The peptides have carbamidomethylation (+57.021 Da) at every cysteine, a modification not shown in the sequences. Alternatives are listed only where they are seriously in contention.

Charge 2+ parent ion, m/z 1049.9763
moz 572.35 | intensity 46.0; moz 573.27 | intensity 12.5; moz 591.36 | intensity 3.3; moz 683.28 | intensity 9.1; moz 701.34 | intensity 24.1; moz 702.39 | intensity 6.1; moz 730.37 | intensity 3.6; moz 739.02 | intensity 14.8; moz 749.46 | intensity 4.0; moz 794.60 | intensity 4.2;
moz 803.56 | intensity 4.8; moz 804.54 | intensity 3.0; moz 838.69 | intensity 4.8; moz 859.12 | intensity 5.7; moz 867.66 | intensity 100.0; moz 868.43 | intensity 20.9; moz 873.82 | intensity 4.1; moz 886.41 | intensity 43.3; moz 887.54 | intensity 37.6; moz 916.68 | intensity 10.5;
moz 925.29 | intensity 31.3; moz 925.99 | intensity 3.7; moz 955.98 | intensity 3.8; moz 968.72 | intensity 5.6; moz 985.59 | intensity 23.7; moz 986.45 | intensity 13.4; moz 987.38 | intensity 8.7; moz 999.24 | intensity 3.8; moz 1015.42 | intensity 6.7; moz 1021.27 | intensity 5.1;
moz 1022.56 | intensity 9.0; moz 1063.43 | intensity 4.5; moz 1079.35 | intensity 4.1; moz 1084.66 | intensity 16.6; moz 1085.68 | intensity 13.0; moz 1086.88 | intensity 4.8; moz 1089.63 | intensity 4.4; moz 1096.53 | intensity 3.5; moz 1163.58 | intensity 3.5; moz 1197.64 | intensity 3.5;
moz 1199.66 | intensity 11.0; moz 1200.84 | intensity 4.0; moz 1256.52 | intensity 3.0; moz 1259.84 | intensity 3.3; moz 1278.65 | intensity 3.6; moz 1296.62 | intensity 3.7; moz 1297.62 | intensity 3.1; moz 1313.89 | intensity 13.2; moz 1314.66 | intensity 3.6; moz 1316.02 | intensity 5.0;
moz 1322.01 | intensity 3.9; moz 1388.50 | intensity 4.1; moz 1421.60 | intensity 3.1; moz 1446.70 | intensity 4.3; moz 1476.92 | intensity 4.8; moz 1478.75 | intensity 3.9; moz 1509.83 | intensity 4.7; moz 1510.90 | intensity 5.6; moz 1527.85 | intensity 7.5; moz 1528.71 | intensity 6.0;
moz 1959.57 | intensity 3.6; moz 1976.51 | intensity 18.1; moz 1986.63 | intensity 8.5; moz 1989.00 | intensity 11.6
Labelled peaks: 572.35 = y4+; 701.34 = y5+; 886.41 = y7+; 985.59 = y8+; 1084.66 = y9+; 1199.66 = y10+; 1313.89 = y11+; 1476.92 = y12+; 739.02 = y12++; 803.56 = y13++; 867.66 = y15++; 925.29 = y16++; 1015.42 = b9+; 1527.85 = b14+; 591.36 = y10-H2O++; 1296.62 = y11-NH3+; 1096.53 = b10-H2O+; 1509.83 = b14-H2O+; 573.27 = y4+ M+1; 702.39 = y5+ M+1; 986.45 = y8+ M+1; 1085.68 = y9+ M+1; 1200.84 = y10+ M+1; 1297.62 = y11-NH3+ M+1; 1510.90 = b14-H2O+ M+1; 1528.71 = b14+ M+1
Suggested sequence: SYN[Deamidated]GAEYNDVVGKEPNWR (fairly high, 95%)
Error: -0.5 ppm | Share of listed intensity explained: 63% | Bonds covered: 11 of 17 | Stretches of unproven order: S1-Y2, G4-A5, G12-K13, P15-R18

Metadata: Derived from Arabidopsis thaliana. Proteins were cut into peptides with trypsin. Measurements were performed with LTQ Orbitrap Velos as the instrument. The fragment scans are low resolution (about ±0.5 m/z).